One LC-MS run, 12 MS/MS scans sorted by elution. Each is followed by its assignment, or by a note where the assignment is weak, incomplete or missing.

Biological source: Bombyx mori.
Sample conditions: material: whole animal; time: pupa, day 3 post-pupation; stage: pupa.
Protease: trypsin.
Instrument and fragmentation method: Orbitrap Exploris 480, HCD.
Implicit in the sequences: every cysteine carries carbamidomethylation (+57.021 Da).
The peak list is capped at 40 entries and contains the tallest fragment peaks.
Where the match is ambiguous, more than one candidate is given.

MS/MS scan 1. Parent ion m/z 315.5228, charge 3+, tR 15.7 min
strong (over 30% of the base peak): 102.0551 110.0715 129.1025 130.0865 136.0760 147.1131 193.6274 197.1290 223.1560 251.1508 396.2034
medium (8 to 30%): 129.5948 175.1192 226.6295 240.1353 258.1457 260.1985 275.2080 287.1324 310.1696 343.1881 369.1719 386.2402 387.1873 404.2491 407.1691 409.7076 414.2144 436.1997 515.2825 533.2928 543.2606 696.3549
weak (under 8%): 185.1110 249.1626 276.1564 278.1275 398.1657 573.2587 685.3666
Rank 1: KEAKNNLK
Confidence: about even, 45%
Other candidates: none close
Fragment assignments:
y1	147.1131
y2	260.1985
b2	258.1457
b6	685.3666
b6++	343.1881
y1-H2O	129.1025
y1-NH3	130.0865
b2-H2O	240.1353
immonium E	102.0551

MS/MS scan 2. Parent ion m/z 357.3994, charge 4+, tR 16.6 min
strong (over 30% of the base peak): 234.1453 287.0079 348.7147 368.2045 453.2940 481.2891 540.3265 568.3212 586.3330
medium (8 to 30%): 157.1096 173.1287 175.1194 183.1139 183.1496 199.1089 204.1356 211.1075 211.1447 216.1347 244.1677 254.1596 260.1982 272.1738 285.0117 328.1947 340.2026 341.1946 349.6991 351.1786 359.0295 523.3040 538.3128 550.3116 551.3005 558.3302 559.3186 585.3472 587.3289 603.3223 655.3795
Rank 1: not identified

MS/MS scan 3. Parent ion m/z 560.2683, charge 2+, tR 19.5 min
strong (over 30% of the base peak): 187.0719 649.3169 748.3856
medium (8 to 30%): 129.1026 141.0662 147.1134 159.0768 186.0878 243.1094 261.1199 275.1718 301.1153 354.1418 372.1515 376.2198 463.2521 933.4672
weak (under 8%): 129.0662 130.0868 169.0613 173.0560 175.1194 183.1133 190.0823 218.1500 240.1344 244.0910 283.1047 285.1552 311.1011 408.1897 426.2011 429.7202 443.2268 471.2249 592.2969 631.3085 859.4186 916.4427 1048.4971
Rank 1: GEGGAEGTEKGK
Confidence: highly likely, 85%
Other candidates: none close
Modifications: none
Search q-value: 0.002
Fragment assignments:
y1	147.1134
y7	748.3856
y10	933.4672
b2	187.0719
b3	244.0910
b4	301.1153
b5	372.1515
y1-H2O	129.1026
y1-NH3	130.0868
y9-NH3	859.4186
y9-H2O++	429.7202
y10-NH3	916.4427
b2-H2O	169.0613
b4-H2O	283.1047
b5-H2O	354.1418
a2	159.0768
int. GA	129.0662
int. GGA	186.0878

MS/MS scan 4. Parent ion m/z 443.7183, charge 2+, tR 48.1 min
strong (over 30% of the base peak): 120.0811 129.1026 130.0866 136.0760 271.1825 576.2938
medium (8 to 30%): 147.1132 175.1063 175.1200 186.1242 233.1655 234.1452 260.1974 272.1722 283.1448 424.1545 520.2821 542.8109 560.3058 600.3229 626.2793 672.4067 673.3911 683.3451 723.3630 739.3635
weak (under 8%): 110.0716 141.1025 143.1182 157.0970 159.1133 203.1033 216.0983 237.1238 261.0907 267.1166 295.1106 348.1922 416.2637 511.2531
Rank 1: unassigned

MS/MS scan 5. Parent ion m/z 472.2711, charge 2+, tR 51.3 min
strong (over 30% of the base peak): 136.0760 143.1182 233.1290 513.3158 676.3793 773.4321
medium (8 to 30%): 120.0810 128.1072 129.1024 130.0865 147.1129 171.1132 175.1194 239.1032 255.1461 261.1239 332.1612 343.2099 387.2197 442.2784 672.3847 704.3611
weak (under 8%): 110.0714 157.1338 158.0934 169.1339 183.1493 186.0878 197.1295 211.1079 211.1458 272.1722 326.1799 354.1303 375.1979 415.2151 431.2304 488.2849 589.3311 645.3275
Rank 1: GIYPQIPR
Confidence: less likely, 35%
Other candidates: GIPYQIPR [less likely, 20%]
Two adjacent residues could be the other way round.
Fragment assignments under the best match:
y1	175.1194
y2	272.1722
y4	513.3158
y6	773.4321
y6++	387.2197
b2	171.1132
b4	431.2304
y1-NH3	158.0934
y2-NH3	255.1461
a2	143.1182
int. IP-CO	183.1493
int. IP	211.1458
int. YP-CO	233.1290
int. YP	261.1239
immonium Y	136.0760

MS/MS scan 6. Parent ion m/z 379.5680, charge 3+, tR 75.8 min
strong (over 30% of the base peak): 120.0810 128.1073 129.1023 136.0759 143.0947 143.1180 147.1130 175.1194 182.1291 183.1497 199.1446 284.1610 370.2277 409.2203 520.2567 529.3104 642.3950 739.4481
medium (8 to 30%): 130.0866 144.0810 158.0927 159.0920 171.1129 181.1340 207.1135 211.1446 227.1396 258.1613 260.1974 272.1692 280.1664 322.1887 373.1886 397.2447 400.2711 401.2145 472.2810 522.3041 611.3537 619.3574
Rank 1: not identified

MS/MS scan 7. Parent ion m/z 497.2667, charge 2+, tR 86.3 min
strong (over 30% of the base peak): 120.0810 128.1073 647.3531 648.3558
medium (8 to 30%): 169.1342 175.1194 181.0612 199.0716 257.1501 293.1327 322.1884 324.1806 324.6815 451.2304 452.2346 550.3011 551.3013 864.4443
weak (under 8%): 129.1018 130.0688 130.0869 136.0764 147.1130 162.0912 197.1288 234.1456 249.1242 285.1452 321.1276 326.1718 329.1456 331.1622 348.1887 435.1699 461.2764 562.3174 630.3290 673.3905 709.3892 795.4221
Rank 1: none found

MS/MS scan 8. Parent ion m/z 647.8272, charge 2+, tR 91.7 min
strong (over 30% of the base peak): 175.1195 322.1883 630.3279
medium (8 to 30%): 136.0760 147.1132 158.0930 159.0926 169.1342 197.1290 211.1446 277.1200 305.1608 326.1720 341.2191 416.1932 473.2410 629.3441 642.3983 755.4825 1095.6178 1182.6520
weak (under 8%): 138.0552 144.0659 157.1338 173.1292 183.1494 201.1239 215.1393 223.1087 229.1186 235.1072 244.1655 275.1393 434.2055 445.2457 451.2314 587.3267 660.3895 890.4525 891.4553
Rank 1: not identified

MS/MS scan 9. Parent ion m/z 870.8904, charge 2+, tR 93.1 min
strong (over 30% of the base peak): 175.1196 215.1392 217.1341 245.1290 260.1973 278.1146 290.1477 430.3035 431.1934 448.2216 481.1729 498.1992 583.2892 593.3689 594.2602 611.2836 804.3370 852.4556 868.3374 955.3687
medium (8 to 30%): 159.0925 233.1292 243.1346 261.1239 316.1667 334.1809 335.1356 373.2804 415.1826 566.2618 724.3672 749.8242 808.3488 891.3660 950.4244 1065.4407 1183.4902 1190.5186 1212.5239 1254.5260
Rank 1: EIPFADLSPMECGM[+15.9949]K
Confidence: less likely, 35%
Other candidates: EIPFADLSPM[+15.9949]ECGMK [less likely, 30%]
The fragments leave the site open.
Fragment assignments under the best match:
y7	868.3374
y8	955.3687
y10	1183.4902
y11	1254.5260
y13++	749.8242
b2	243.1346
y7-CH4SO	804.3370
y8-CH4SO	891.3660
y11-CH4SO	1190.5186
a2	215.1392

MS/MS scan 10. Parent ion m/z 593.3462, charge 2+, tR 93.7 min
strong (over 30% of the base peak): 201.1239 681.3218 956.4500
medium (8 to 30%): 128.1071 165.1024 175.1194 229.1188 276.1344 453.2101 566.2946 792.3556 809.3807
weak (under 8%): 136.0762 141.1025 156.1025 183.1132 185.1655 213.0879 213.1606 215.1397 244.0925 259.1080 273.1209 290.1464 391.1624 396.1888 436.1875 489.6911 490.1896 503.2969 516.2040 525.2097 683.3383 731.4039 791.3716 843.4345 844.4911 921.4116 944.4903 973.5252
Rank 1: VLEIIDGLSAR
Confidence: more likely than not, 80%
Other candidates: none close
Fragment assignments:
y1	175.1194
y5	503.2969
y7	731.4039
y8	844.4911
y9	973.5252
b2	213.1606
a2	185.1655
Likely interfering peptide: DIFQDIYDR/2 at m/z 592.78, with b2 229.1188, y2 290.1464, y3 453.2101, y4 566.2946, y5 681.3218, y6 809.3807, y7 956.4500

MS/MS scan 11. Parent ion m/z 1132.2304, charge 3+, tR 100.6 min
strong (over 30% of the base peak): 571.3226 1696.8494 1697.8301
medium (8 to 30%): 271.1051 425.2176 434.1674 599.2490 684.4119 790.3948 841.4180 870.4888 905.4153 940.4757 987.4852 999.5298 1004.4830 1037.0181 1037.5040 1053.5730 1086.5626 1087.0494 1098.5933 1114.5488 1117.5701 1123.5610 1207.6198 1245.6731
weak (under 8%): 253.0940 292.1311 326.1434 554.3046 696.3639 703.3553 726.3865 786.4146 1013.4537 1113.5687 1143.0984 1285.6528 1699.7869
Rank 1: TVANEVDLGIHGDIQTGLSEEVIVDSPNVAM[+15.9949]R
Confidence: about even, 60%
Other candidates: none close
Fragment assignments:
y6	703.3553
y7	790.3948
y8	905.4153
y9	1004.4830
y10	1117.5701
y21++	1123.5610
y7-CH4SO	726.3865
y8-CH4SO	841.4180
y10-CH4SO	1053.5730
y21-H2O++	1114.5488

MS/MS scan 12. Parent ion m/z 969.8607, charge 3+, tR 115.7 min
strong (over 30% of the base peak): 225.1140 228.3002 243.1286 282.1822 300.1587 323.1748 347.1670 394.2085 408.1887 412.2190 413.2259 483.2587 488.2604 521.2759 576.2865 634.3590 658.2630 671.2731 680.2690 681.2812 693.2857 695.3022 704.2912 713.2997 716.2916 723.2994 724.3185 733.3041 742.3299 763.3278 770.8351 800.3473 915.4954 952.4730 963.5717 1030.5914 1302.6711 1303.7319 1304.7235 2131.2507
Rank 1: unidentified